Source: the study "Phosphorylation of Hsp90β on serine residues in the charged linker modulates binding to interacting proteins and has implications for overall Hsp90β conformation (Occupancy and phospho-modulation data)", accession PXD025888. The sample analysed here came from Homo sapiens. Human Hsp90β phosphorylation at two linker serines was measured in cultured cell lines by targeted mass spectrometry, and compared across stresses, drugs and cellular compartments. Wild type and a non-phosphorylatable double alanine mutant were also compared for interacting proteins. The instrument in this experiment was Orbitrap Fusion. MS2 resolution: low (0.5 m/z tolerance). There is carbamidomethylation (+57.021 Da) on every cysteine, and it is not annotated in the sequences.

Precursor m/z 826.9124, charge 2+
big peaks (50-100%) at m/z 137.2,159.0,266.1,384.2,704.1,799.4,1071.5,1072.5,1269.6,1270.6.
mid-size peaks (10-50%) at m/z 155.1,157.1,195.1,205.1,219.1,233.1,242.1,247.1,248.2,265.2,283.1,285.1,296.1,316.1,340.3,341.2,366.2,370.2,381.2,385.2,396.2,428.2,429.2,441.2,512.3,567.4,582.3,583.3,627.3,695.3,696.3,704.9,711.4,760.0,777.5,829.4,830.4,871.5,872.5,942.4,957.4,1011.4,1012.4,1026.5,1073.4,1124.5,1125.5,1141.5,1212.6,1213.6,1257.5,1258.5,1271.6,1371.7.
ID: VFHGADSDIEWLQK(+8.01)
Chance of being right: 0.99
Chemical formula: C69[13C]6H109N17[15N]2O23; Precursor error: +1.0 ppm; From protein: Exosome complex component 10 (EXOSC10, Q01780); Residues: 364-377; Protein's organism: Homo sapiens; Neutral mass: 1651.810 Da; Stretches of unproven order: S7-D8
Annotation: y1-H2O (137.2), y1 (155.1), immonium W (159.0), a2 (219.1), b2 (247.1), y2-H2O (265.2), y2-NH3 (266.1), y2 (283.1), b3-H2O (366.2), b3 (384.2), b3 isotope (385.2), y3 (396.2), b4 (441.2), b5 (512.3), y4 (582.3), b6 (627.3), b7-H2O (696.3), y12 2+ (704.1), y5 (711.4), y13 2+ (777.5), b8 (829.4), b9 (942.4), y8 (1026.5), b10 (1071.5), y9-NH3 (1124.5), y9-NH3 isotope (1125.5), y9 (1141.5), y10 (1212.6), b11 (1257.5), y11 (1269.6), y11 isotope (1270.6)